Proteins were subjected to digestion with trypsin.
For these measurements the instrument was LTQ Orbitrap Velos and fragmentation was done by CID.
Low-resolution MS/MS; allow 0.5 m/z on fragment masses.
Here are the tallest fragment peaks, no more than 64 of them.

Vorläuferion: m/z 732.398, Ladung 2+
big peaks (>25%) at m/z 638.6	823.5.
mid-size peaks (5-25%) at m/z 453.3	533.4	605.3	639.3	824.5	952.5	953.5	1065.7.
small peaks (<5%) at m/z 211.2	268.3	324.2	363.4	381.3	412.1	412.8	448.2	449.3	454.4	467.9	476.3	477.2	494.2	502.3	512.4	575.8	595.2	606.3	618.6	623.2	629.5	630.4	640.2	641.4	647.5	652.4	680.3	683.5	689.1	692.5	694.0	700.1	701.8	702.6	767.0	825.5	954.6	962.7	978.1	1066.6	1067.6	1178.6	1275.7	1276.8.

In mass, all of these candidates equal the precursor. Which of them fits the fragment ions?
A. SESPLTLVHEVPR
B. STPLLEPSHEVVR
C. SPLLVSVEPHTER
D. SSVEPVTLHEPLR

B

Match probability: 99%
Assignments: 381.3: b4-H2O+; 494.2: b5-H2O+; 502.3: y4+; 533.4: y9++; 629.5: y11-H2O++; 638.6: y11++; 639.3: y5+; 640.2: y5+ M+1; 641.4: b6+; 689.1: y12++; 823.5: y7+; 824.5: y7+ M+1; 952.5: y8+; 953.5: y8+ M+1; 1065.7: y9+; 1066.6: y9+ M+1